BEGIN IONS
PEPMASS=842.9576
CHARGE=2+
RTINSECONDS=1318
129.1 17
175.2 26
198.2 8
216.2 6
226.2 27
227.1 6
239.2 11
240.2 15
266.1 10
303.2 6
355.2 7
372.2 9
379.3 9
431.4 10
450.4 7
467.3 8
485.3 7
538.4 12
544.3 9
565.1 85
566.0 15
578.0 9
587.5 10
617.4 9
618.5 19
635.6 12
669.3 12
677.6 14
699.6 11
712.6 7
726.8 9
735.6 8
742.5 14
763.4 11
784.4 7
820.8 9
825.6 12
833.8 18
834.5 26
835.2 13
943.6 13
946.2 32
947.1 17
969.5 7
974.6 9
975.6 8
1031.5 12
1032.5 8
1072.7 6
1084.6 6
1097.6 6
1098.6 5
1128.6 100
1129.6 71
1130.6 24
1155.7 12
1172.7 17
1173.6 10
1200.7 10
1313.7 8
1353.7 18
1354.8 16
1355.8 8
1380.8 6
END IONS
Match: SQRIQEQVQQTLAR
Match probability: 0.99
Mods: none | Chemical formula: C69H121N25O24 | Theoretical neutral mass: 1683.9016 Da | Cleavages seen: 8 of 13 | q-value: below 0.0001 | Protein's organism: Mus musculus | Measured neutral mass: 1683.901 Da | Stretches of unproven order: S1-Q2, Q7-V8, Q10-A13
Explained peaks: 175.2 y_1 | 943.6 y_8 | 1072.7 y_9 | 1200.7 y_10 | 1313.7 y_11 | 735.6 y_12++ | 216.2 b_2 | 372.2 b_3 | 485.3 b_4 | 742.5 b_6 | 969.5 b_8 | 1097.6 b_9 | 198.2 b_2-H2O | 355.2 b_3-NH3 | 467.3 b_4-H2O

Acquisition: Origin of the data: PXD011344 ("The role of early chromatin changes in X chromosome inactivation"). The biological material was derived from Mus musculus. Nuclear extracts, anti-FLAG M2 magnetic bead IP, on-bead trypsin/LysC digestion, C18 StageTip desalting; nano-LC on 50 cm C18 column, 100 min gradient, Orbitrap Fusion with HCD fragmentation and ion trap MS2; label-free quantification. Proteins were cut into peptides with trypsin. How were the spectra acquired? On Orbitrap Fusion, using HCD. Fragment tolerance: 0.5 m/z.